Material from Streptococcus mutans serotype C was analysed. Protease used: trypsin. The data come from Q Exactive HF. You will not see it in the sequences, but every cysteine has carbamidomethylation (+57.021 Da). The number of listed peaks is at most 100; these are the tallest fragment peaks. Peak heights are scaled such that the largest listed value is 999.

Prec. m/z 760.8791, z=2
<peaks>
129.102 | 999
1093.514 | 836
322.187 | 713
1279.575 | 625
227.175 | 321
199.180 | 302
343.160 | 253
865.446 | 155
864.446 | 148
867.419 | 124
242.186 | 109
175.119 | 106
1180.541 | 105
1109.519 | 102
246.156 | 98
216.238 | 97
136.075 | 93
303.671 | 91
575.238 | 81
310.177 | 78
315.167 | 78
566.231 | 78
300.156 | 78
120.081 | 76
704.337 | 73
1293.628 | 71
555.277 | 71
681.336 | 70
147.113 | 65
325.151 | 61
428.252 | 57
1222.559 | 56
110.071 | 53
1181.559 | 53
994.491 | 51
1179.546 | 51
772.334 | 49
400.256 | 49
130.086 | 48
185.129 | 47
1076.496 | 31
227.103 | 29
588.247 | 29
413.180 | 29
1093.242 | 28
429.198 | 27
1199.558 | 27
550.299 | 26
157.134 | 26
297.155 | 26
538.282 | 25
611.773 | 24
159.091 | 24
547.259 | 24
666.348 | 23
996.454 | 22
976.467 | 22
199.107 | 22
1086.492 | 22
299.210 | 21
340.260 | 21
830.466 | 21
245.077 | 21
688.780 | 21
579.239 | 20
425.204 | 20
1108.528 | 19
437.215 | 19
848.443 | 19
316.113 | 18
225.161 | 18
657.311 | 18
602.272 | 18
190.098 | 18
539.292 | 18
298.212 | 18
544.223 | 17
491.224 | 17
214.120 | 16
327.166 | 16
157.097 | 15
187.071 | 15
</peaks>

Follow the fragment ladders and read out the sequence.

The 2+ precursor at m/z 760.8791 corresponds to a neutral mass of 1519.744 Da.

y-ion series, C-terminus onward, starting at 19.018 (water plus a proton):
y1 175.119: +156.101 = R
y2 322.187: +147.068 = F
y3 437.215: +115.028 = D
y4 550.299: +113.084 = L/I
y5 681.336: +131.037 = M
y6 867.419: +186.083 = W
y7 996.454: +129.035 = E
y8 1093.514: +97.060 = P
y9 1222.559: +129.045 = E
y10 1279.575: +57.016 = G
Intact peptide (MH+) less the final y ion: 241.18 = perhaps K + L/I (order unknown)

We read the b series from the N-terminus, starting from a proton (1.007):
b2 242.186: +241.179 = perhaps K + L/I (order unknown)
b3 299.210: +57.024 = G
b4 428.252: +129.042 = E
b ion 1199.558: +771.306 = a gap, left open
From the last b ion to the whole peptide (MH+ - H2O): 303.18 = perhaps F + R (order unknown)

These steps get as far as (241.179 Da)GEPEWMLDFR, leaving the gaps open. L stands for leucine or isoleucine, which have the same mass.

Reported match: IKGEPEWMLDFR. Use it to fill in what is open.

- IK: calculated 241.179, observed 241.179
The peptide's calculated mass is 1519.749 Da.

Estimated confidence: 99%
Marked peaks:
* 175.12 = y1
* 322.19 = y2
* 437.22 = y3
* 550.30 = y4
* 681.34 = y5
* 867.42 = y6
* 996.45 = y7
* 1093.51 = y8
* 547.26 = y8 2+
* 1222.56 = y9
* 611.77 = y9 2+
* 1279.58 = y10
* 704.34 = y11 2+
* 242.19 = b2
* 299.21 = b3
* 428.25 = b4
* 1199.56 = b10
* 425.20 = y6-H2O 2+
* 1076.50 = y8-NH3
* 225.16 = b2-NH3
* 1181.56 = b10-H2O
* 400.26 = a4
* 187.07 = int(GE)
* 199.11 = int(EP-CO)
* 227.10 = int(EP)
* 297.16 = int(KGE-H2O)
* 315.17 = int(KGE)
* 413.18 = int(PEW)
* 544.22 = int(PEWM)
* 657.31 = int(PEWML)
* 772.33 = int(PEWMLD)
* 120.08 = F immonium
* 159.09 = W immonium